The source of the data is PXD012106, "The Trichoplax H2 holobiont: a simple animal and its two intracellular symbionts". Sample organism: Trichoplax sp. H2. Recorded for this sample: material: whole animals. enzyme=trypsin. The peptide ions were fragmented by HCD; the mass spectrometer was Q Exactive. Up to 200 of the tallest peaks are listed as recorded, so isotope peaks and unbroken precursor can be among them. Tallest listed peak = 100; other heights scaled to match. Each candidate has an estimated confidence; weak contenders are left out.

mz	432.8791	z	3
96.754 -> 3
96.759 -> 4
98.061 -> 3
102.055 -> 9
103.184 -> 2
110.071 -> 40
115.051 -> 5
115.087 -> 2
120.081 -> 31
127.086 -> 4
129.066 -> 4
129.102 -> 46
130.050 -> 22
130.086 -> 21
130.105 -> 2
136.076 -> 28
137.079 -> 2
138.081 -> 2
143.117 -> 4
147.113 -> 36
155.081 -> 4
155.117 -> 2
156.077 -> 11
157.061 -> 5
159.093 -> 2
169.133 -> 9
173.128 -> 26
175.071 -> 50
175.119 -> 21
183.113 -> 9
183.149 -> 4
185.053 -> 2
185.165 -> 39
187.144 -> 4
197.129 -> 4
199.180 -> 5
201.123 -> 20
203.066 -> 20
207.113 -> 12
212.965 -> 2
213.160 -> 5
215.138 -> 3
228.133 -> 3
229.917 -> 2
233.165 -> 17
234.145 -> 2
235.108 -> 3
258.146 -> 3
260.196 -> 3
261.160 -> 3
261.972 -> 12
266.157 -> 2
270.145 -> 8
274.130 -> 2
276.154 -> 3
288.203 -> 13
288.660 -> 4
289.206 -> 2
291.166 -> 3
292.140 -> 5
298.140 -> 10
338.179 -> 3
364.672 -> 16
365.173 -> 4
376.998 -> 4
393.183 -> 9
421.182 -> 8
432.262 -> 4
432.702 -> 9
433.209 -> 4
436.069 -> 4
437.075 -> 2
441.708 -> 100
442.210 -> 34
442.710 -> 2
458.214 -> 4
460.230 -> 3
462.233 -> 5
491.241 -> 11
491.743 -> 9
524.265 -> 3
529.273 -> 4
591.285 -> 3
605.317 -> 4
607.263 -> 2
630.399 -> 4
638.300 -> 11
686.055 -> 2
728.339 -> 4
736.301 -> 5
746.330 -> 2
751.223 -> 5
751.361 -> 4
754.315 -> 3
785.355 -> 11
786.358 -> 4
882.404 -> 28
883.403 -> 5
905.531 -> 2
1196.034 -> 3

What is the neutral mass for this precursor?
Subtract 1.00728 from the m/z and multiply the result by 3: 1295.615 Da.

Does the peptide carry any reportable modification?
Negative.

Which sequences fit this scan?
DSIVPGHEWEK
Certainty: 99%

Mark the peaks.
102.055: imm. E | 110.071: imm. H | 127.086: PG-CO internal | 129.102: y1-H2O | 130.086: y1-NH3 | 130.105: y1-H2O M+1 | 147.113: y1 | 155.081: PG internal | 159.093: imm. W | 169.133: VP-CO internal | 173.128: SI-CO internal | 175.071: a2 | 183.113: SI-H2O internal | 185.053: b2-H2O | 185.165: IV-CO internal | 197.129: VP internal | 201.123: SI internal | 203.066: b2 | 213.160: IV internal | 258.146: y2-H2O | 276.154: y2 | 292.140: PGH internal | 298.140: b3-H2O | 364.672: y5++ | 365.173: y5++ M+1 | 393.183: y6++ | 421.182: PGHE internal | 441.708: y7++ | 442.210: y7++ M+1 | 442.710: y7++ M+2 | 462.233: y3 | 491.241: y8++ | 491.743: y8++ M+1 | 591.285: y4 | 607.263: PGHEW internal | 728.339: y5 | 736.301: PGHEWE internal | 785.355: y6 | 786.358: y6 M+1 | 882.404: y7 | 883.403: y7 M+1

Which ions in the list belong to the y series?
y1, y2, y3, y4, y5, y6, y7 and y8.

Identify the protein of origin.
Clathrin light chain (TRIADDRAFT_63622, B3RNA5, Trichoplax adhaerens), residues 125 to 135.

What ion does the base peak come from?
Peak m/z 441.708 -> y7++: the last 7 residues (PGHEWEK), charge 2+.